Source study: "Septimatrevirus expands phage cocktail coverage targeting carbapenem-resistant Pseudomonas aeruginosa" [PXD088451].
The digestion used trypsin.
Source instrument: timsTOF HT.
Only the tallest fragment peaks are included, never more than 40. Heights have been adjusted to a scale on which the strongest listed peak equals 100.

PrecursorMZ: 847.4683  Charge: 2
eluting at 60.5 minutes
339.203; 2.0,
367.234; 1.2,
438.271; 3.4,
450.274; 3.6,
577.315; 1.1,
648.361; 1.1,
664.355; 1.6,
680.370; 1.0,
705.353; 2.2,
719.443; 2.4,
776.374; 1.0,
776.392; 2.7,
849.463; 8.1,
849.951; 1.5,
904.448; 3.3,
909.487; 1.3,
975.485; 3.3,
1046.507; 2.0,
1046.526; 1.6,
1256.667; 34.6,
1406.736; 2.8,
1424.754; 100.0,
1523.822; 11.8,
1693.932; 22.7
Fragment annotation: 1424.754 y(14); 1256.667 y(12); 1693.932 prec; 1523.822 y(15); 450.274 int. PAPLA; 438.271 b(5); 904.448 y(8); 975.485 y(9); 1406.736 y(14)-H2O; 776.392 y(7); 719.443 b(8); 705.353 y(6); 339.203 int. AVPA; 664.355 y(13)^2+; 1046.526 y(10); 367.234 b(4)
Match: VAVPAPLAAQAETATQR
How sure: 99%
PTMs: none; Theoretical neutral mass: 1692.9159 Da; Error: +3.6 ppm; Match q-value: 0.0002; Residues whose order the peaks leave open: V1-A2, P6-L7, E12-R17